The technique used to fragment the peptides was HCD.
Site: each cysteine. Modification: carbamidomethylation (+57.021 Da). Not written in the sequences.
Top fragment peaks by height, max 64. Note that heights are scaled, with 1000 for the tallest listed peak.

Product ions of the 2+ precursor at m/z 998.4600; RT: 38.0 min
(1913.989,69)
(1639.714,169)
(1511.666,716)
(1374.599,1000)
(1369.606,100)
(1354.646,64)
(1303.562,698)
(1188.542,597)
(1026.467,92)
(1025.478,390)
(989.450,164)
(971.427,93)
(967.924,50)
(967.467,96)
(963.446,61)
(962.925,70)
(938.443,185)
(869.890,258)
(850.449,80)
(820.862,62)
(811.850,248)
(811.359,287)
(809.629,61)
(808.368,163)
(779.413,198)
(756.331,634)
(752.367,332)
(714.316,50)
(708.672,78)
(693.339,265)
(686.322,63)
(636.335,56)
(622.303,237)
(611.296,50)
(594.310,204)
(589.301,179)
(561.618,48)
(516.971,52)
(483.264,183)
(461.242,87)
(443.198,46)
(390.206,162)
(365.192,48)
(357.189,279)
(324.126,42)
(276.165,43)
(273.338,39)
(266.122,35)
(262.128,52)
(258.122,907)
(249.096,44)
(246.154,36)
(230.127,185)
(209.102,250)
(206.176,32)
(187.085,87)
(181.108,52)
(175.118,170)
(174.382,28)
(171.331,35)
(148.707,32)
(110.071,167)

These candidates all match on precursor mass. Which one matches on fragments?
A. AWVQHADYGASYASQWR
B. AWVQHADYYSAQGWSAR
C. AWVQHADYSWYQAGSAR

AWVQHADYSWYQAGSAR, listed as C. A count of matched b and y ions gives 16 for A, 17 for B and 22 for C.

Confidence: 99%
Interpreted peaks: 175.118 y1; 246.154 y2; 390.206 y4; 461.242 y5; 589.301 y6; 752.367 y7; 938.443 y8; 1025.478 y9; 1188.542 y10; 1303.562 y11; 1374.599 y12; 1511.666 y13; 756.331 y13++; 1639.714 y14; 869.890 y15++; 962.925 y16++; 258.122 b2; 357.189 b3; 622.303 b5; 693.339 b6; 808.368 b7; 971.427 b8; 811.359 y14-H2O++; 811.850 y14-NH3++; 230.127 a2; 594.310 a5; 989.450 prec-H2O++; 181.108 int. HA-CO; 209.102 int. HA; 266.122 int. QH; 324.126 int. HAD; 365.192 int. VQH; 110.071 imm H